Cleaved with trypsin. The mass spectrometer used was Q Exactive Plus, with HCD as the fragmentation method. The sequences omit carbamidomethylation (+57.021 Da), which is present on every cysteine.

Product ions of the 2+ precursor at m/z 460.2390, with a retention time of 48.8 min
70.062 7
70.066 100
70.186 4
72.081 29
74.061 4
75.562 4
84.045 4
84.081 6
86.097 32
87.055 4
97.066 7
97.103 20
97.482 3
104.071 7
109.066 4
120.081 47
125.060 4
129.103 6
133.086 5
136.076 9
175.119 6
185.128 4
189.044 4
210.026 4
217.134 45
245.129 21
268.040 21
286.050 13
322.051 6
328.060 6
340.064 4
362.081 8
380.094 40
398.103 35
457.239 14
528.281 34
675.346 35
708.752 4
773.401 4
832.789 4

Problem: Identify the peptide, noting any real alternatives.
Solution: FPFAANSR(+10.01) [confident]

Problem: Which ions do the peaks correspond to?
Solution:
imm P 70.066
imm N 87.055
imm F 120.081
y1 185.128
a2 217.134
b2 245.129
y4 457.239
y5 528.281
y6 675.346

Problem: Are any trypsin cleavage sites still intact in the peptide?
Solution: There are none.

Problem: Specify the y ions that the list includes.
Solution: y1, y4, y5 and y6.

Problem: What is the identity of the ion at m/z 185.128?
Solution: The signal at m/z 185.128 corresponds to y1, namely the last residue (R), charge 1+.